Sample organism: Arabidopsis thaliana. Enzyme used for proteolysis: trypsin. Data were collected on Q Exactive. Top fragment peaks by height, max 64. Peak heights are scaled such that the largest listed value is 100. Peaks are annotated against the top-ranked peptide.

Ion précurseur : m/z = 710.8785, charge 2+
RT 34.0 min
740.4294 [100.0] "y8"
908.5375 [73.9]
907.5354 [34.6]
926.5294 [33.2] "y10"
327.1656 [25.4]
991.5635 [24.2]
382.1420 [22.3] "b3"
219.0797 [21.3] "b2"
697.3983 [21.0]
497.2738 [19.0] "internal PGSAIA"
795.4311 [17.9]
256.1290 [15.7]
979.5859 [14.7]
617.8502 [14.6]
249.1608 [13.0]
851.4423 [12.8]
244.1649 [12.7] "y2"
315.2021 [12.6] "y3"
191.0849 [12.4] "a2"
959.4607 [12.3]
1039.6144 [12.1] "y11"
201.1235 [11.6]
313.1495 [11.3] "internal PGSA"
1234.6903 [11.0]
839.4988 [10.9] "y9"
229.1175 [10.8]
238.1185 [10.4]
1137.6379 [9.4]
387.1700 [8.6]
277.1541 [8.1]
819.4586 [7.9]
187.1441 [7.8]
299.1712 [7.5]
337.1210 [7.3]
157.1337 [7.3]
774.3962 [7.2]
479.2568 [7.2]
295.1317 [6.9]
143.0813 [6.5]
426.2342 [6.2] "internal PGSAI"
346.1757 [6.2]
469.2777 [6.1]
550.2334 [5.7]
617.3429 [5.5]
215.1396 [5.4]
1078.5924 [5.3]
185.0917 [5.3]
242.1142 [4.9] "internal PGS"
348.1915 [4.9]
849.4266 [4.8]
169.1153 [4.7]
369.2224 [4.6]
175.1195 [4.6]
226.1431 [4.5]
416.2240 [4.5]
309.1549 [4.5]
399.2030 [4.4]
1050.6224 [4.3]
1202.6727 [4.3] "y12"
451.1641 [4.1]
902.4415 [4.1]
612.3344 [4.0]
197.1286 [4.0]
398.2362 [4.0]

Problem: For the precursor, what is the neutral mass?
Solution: 1419.742 Da, i.e. (m/z − 1.00728) × 2.

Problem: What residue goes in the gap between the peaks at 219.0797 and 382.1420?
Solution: Gap 163.0623: tyrosine (Y), residue mass 163.0633.

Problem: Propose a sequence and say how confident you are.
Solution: SMYLSVPGSAIAPK (very strong)

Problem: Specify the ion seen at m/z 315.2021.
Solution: m/z: 315.2021 | Ion: y3 | Description: the last 3 residues (APK), charge 1+